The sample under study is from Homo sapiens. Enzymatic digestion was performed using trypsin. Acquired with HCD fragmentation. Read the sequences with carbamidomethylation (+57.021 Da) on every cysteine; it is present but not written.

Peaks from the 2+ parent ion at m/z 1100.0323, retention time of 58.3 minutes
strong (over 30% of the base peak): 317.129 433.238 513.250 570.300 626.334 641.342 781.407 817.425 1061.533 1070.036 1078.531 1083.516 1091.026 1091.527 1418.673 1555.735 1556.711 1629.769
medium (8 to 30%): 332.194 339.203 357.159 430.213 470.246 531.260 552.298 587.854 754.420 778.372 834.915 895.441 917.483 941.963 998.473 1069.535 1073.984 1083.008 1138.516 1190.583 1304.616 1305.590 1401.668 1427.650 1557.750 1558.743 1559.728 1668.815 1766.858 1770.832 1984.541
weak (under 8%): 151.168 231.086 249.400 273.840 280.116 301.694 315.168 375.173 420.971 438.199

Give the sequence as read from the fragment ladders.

The precursor, m/z 1100.0323 with charge state 2+, has neutral mass 2198.050 Da.

The y series goes from the C-terminus, and its starting value is water plus a proton (19.018):
y(n) 332.194: +313.176 = an unread stretch
y(n) 433.238: +101.044 = T
y(n) 570.300: +137.062 = H
y(n) 641.342: +71.042 = A
y(n) 754.420: +113.078 = L/I
y(n) 917.483: +163.063 = Y
y(n) 1061.533: +144.050 = perhaps G + S (order unknown)
y(n) 1190.583: +129.050 = E
y(n) 1304.616: +114.033 = N
y(n) 1418.673: +114.057 = N
y(n) 1555.735: +137.062 = H
y(n) 1668.815: +113.080 = L/I
What remains between the final y ion and the whole peptide (MH+)? 530.24 = an unread stretch

Reading the b ions from the N-terminus, with a proton (1.007) as the start:
b2 317.129: +316.122 = perhaps C(+57.02) + R (order unknown)
b3 430.213: +113.084 = L/I
b4 531.260: +101.047 = T
b6 781.407: +250.147 = perhaps H + L/I (order unknown)
b7 895.441: +114.034 = N
b9 1138.516: +243.075 = perhaps D + Q, or E + N (order unknown)
b(n) 1629.769: +491.253 = an unread stretch

Putting the steps together: {316.122}LTLHNNE{144.050}YLAHT{313.176}. This is not a full sequence. Read L as L or I.

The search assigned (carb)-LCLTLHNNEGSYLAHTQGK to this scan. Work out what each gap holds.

(carb)-LC(cam) accounts for the 316.122 gap (calc. 316.121).
GS accounts for the 144.050 gap (calc. 144.053).
QGK accounts for the 313.176 gap (calc. 313.175).
The whole peptide comes to 2198.054 Da, against 2198.050 measured.

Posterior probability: 99%
What each peak is: 315.168 = y3-NH3+ | 317.129 = b2+ | 332.194 = y3+ | 357.159 = int. CLT-H2O | 375.173 = int. CLT | 430.213 = b3+ | 433.238 = y4+ | 513.250 = b4-H2O+ | 531.260 = b4+ | 552.298 = y5-H2O+ | 570.300 = y5+ | 626.334 = b5-H2O+ | 641.342 = y6+ | 754.420 = y7+ | 778.372 = y14++ | 781.407 = b6+ | 834.915 = y15++ | 895.441 = b7+ | 917.483 = y8+ | 941.963 = y17++ | 998.473 = b17++ | 1061.533 = y10+ | 1091.026 = prec-H2O++ | 1091.527 = prec-NH3++ | 1138.516 = b9+ | 1190.583 = y11+ | 1304.616 = y12+ | 1418.673 = y13+ | 1427.650 = b12-H2O+ | 1555.735 = y14+ | 1558.743 = b13+ | 1629.769 = b14+ | 1668.815 = y15+ | 1766.858 = b15+